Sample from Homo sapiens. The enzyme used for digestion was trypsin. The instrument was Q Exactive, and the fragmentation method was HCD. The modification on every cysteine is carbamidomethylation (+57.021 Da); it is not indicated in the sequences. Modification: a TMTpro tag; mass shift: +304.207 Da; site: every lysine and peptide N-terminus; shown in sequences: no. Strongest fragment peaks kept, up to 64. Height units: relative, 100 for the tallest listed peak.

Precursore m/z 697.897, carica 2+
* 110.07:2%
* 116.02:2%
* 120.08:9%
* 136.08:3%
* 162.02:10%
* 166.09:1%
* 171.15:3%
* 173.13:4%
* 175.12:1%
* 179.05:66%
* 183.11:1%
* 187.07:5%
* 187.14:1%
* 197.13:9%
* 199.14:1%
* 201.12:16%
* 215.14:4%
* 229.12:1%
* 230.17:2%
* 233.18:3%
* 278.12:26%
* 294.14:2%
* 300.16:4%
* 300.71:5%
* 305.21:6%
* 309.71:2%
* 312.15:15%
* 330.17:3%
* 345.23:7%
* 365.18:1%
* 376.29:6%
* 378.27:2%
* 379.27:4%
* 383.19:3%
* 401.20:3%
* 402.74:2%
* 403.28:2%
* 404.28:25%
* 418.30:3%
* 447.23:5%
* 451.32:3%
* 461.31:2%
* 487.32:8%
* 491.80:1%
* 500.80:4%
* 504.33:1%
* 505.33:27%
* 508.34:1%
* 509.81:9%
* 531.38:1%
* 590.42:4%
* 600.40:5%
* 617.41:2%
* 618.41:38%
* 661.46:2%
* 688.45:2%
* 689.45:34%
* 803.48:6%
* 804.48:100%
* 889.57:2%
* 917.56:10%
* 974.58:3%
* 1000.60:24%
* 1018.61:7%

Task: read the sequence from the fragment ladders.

For the precursor at m/z 697.897 in charge state 2+, the neutral mass is 1393.779 Da.

b ladder (N-terminus first), start = proton (1.007):
b1 404.28: +403.27 = V with the terminal +304.21
b2 505.33: +101.05 = T
b3 618.41: +113.08 = L/I
b4 689.45: +71.04 = A
b5 804.48: +115.03 = D
b6 917.56: +113.08 = L/I
b7 1018.61: +101.05 = T
End of the b ladder to MH+ - H2O: 358.17 = a gap of unknown composition

Partial sequence: VTLADLT<358.17>. I and L are not distinguished.

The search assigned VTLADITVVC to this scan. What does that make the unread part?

358.17: VVC[Carbamidomethyl], 358.167 by calculation
Total: 1393.781 Da calculated, 1393.779 Da from the precursor.

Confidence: 99%
Peak assignments:
y1	179.05
y2	278.12
b1	404.28
b2	505.33
b3	618.41
b4	689.45
b5	804.48
b6	917.56
b7	1018.61
b2-H2O	487.32
b3-H2O	600.40
b7-H2O	1000.60
a1	376.29
a3	590.42
a4	661.46
a6	889.57
internal VV-CO	171.15
internal TV-CO	173.13
internal TV-H2O	183.11
internal AD	187.07
internal TL-CO	187.14
internal TL-H2O	197.13
internal VV	199.14
internal TV	201.12
internal TL	215.14
internal DI	229.12
internal LAD	300.16
internal DIT-H2O	312.15
internal DIT	330.17
internal TLAD	401.20
tag ion	305.21